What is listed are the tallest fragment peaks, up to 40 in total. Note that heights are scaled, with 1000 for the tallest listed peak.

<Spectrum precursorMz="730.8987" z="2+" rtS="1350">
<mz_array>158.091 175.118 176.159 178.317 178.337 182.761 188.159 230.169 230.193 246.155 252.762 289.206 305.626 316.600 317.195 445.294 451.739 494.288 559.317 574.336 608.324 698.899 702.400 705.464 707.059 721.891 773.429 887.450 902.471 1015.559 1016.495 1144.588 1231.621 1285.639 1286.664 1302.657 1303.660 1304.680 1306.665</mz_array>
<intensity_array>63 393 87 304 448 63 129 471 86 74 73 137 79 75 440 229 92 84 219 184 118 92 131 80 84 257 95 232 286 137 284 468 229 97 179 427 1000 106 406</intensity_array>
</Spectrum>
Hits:
1. SK(+229.16)EQAELEAAR, probability 99%
Error: -0.4 ppm; Intensity explained: 52%; Backbone bonds with an ion: 9 of 10; From protein: Plectin (PLEC, Q15149); Residues: 2098-2108; Residues the ladder does not order: S1-K2
Peak annotations: y1-NH3 158.091, y1 175.118, whole tag 230.169, y2 246.155, y3 317.195, b2 445.294, b6^2 451.739, y5 559.317, b3 574.336, b9^2 608.324, b4 702.400, parent-H2O^2 721.891, b5 773.429, y8 887.450, b6 902.471, b7 1015.559, y9 1016.495, b8 1144.588, b10 1286.664

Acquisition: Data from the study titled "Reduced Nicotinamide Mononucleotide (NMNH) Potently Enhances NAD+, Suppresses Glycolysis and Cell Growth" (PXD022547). Taxon: Homo sapiens. Experimental condition: material: cultured cells. Digestion enzyme: trypsin. MS2 spectra: HCD, acquired on Orbitrap Fusion Lumos.